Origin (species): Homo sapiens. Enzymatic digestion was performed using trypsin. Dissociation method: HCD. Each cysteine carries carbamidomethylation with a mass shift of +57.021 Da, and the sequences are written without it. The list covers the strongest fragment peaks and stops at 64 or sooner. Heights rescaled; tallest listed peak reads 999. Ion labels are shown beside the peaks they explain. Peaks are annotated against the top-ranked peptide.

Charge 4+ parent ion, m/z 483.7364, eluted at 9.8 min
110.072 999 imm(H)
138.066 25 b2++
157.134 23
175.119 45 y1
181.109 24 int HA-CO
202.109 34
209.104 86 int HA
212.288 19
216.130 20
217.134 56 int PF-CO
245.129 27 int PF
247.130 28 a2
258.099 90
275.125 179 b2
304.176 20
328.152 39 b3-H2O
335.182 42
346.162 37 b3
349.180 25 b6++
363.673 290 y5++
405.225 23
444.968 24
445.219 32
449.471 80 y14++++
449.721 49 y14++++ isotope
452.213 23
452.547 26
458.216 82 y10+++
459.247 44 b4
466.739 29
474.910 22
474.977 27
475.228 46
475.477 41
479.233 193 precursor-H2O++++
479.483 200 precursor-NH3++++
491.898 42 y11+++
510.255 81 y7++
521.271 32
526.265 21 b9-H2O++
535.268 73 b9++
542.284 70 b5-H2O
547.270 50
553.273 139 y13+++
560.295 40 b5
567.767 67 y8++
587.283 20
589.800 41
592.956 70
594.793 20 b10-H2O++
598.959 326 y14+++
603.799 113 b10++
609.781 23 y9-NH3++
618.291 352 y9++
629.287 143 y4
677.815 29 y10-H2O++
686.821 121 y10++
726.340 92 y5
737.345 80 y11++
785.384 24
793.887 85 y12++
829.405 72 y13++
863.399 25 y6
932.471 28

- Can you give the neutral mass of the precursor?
  The value is 1930.916 Da, the product of (m/z − 1.00728) and 4.

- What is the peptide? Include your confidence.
  1. HHALTHTDRHPFFCR, probability 0.99